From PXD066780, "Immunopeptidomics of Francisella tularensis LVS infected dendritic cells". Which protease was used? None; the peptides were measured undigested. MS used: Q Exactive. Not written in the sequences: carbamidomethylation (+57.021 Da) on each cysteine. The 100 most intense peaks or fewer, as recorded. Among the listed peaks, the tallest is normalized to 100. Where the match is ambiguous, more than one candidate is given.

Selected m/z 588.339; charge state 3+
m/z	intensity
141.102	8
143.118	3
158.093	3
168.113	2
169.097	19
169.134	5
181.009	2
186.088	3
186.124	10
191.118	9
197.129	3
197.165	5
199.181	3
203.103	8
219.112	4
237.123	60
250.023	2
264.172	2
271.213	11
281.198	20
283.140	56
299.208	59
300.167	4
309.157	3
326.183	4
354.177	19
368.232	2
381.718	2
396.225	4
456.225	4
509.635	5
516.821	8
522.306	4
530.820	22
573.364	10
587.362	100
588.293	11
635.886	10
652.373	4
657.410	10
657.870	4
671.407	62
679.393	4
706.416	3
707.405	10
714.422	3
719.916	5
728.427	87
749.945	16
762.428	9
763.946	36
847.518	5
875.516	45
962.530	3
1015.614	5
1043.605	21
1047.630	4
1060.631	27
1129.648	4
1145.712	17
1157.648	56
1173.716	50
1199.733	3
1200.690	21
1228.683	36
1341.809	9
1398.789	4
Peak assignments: 728.427 = b13 2+, 671.407 = b12 2+, 237.123 = y2, 299.208 = b3, 283.140 = internal PAN, 1173.716 = b10, 763.946 = b14 2+, 1060.631 = b9, 530.820 = b9 2+, 1043.605 = b9-NH3, 281.198 = b3-H2O, 169.097 = b2-NH3, 354.177 = internal PANA, 271.213 = a3, 186.124 = b2, 635.886 = b11 2+, 762.428 = internal PVYRFV, 1341.809 = b12, 141.102 = b3-H2O 2+, 169.134 = internal PV-CO, 719.916 = b13-NH3 2+, 219.112 = y2-H2O, 396.225 = internal LPAN, 522.306 = b9-NH3 2+, 197.129 = internal PV, 158.093 = internal AN-CO, 186.088 = internal AN, 168.113 = b2-H2O
Match: KGIPVYRFVLPANAFA (99%)
Molecular formula: C86H131N21O19
Explained intensity: 58%
Backbone bonds with an ion: 8 of 15
Protein: Platelet glycoprotein 4 (Cd36, Q08857)
Protein positions: 286-301
Organism: Mus musculus
Precursor neutral mass: 1761.995 Da